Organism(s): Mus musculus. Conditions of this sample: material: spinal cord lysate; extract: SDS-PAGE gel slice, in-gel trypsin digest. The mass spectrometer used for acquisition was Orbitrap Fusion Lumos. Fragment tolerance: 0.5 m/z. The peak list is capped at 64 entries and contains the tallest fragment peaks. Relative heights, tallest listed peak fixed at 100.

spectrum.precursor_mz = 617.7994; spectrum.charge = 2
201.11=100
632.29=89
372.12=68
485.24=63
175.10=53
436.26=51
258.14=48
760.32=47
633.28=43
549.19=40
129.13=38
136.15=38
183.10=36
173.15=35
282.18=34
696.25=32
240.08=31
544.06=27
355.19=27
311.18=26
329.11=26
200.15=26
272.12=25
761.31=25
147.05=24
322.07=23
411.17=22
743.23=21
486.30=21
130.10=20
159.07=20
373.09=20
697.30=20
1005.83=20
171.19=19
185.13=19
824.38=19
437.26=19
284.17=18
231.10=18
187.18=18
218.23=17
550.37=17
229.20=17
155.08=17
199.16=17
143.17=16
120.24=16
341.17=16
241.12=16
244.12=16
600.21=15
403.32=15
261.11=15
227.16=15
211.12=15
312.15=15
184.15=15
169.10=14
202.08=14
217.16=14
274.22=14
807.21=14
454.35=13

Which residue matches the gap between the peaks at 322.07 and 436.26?
The spacing comes out at 114.19. That corresponds to asparagine (N), residue mass 114.04.

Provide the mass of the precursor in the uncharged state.
Applying (m/z − 1.00728) × 2 yields 1233.584 Da.

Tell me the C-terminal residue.
That is arginine (R).

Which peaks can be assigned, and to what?
175.10 is y1, 322.07 is y2, 436.26 is y3, 549.19 is y4, 696.25 is y5, 824.38 is y6, 211.12 is b2, 282.18 is b3, 411.17 is b4, 183.10 is a2, 120.24 is Imm-F, 437.26 is y3 isotope, 550.37 is y4 isotope

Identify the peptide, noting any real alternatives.
[-17.0265]-QVAEQFLNM[+15.9949]R
Confidence: very strong, 99%
Next best: none found